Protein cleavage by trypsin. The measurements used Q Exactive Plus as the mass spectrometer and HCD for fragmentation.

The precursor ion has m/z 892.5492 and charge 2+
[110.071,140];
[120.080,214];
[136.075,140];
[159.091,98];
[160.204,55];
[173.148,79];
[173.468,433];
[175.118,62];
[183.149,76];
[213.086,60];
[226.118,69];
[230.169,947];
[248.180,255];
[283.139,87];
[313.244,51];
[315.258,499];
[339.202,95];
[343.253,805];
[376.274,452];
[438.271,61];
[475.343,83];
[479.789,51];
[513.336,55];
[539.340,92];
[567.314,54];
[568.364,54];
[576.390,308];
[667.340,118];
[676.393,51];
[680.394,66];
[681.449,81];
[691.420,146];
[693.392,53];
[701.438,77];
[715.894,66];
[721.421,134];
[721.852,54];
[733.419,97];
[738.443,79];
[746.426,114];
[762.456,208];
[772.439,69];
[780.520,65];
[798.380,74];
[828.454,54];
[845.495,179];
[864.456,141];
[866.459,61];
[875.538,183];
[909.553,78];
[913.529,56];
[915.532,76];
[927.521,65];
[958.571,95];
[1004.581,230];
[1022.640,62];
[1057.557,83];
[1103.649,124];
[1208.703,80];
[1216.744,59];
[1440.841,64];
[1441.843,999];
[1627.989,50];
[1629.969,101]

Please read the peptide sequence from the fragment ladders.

For the precursor at m/z 892.5492 in charge state 2+, the neutral mass is 1783.084 Da.

y series from the C-terminal end, starting value H2O + H+ (19.018):
y1 376.274: +357.256 = K(+229.16)
y2 475.343: +99.069 = V
y3 576.390: +101.047 = T
y4 691.420: +115.030 = a gap consistent with D
y5 762.456: +71.036 = A
y6 875.538: +113.082 = L/I
y7 1004.581: +129.043 = E
y8 1103.649: +99.068 = V
y9 1216.744: +113.095 = L/I
y 1441.843: +225.099 = a gap (could be P + Q, in either order)
Delta (MH+ - last y): 342.25 = L/I with the terminal +229.16

b series (read from the N-terminus; start 1.007, a proton):
b1 343.253: +342.246 = L/I with the terminal +229.16
b 568.364: +225.111 = a gap (could be P + Q, in either order)
b 681.449: +113.085 = L/I
b 780.520: +99.071 = V
b 909.553: +129.033 = E
b 1022.640: +113.087 = L/I
b 1208.703: +186.063 = a gap (could be W, or A + D, or E + G, in either order)
Subtracting water and the last b ion from MH+: 557.38 = a gap, not read here

These steps get as far as (+229.16)-L<gap 225.111>LVELA<gap 115.030>TVK(+229.16), leaving the gaps open. Any L could be I.

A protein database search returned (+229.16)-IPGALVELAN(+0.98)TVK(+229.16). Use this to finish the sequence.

225.111 = PGA (calculated 225.111)
115.030 = N(+0.98) (calculated 115.027)
Whole peptide: calculated 1783.086 Da, measured 1783.084.

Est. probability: 0.99
Fragment matches: [(226.118, "int PGA"), (230.169, "whole tag"), (315.258, "a1"), (339.202, "int PGAL"), (343.253, "b1"), (376.274, "y1"), (438.271, "y6(2+)"), (475.343, "y2"), (567.314, "int PGALVE"), (568.364, "b4"), (576.390, "y3"), (681.449, "b5"), (691.420, "y4"), (721.421, "y12(2+)"), (762.456, "y5"), (780.520, "b6"), (875.538, "y6"), (909.553, "b7"), (1004.581, "y7"), (1022.640, "b8"), (1103.649, "y8"), (1208.703, "b10"), (1216.744, "y9"), (1441.843, "y12")]